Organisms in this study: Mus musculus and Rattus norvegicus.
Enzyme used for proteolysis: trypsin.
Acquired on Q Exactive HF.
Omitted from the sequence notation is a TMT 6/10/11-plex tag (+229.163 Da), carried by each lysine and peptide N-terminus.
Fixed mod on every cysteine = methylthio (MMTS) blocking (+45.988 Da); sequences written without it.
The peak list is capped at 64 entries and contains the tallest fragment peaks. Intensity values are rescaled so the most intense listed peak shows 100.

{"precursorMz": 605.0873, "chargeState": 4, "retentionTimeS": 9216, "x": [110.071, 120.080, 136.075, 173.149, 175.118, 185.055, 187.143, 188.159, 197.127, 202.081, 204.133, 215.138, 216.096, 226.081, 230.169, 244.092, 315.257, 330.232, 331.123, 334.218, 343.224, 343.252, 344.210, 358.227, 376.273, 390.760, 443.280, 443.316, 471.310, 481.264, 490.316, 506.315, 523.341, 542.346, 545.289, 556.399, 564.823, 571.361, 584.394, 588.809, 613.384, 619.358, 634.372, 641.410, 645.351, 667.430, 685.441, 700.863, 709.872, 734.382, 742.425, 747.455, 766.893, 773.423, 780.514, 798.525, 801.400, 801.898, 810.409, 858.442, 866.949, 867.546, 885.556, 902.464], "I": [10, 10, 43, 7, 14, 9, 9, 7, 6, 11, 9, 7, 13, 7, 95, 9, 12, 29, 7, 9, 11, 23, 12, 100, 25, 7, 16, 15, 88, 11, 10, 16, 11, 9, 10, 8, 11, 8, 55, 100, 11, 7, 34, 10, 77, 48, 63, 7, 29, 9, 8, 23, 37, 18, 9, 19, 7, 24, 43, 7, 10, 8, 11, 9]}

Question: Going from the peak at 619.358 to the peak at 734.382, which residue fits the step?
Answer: The gap amounts to 115.024; the matching residue is aspartate (D) at residue mass 115.027.

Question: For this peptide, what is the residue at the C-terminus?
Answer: Lysine (K).

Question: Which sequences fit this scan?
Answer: QLLTLSNELSQARDENK
P(correct): 99%
Runners-up: none found

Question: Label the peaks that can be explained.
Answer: 376.27 y1 | 490.32 y2 | 619.36 y3 | 734.38 y4 | 481.26 y6++ | 545.29 y7++ | 588.81 y8++ | 645.35 y9++ | 709.87 y10++ | 766.89 y11++ | 810.41 y12++ | 866.95 y13++ | 358.23 b1 | 471.31 b2 | 584.39 b3 | 685.44 b4 | 798.53 b5 | 885.56 b6 | 700.86 y10-H2O++ | 801.40 y12-H2O++ | 801.90 y12-NH3++ | 858.44 y13-NH3++ | 667.43 b4-H2O | 780.51 b5-H2O | 867.55 b6-H2O | 330.23 a1 | 443.32 a2 | 556.40 a3 | 187.14 int. LT-CO | 197.13 int. LT-H2O | 202.08 int. SN | 215.14 int. LT | 216.10 int. SQ | 226.08 int. NE-H2O | 244.09 int. NE | 331.12 int. SNE | 230.17 cleaved tag
Likely interfering peptide: IYQIYEGTAQIQR (3+), giving 175.12 y1 | 506.32 b2 | 634.37 b3 | 747.46 b4 | 773.42 y7 | 902.46 y8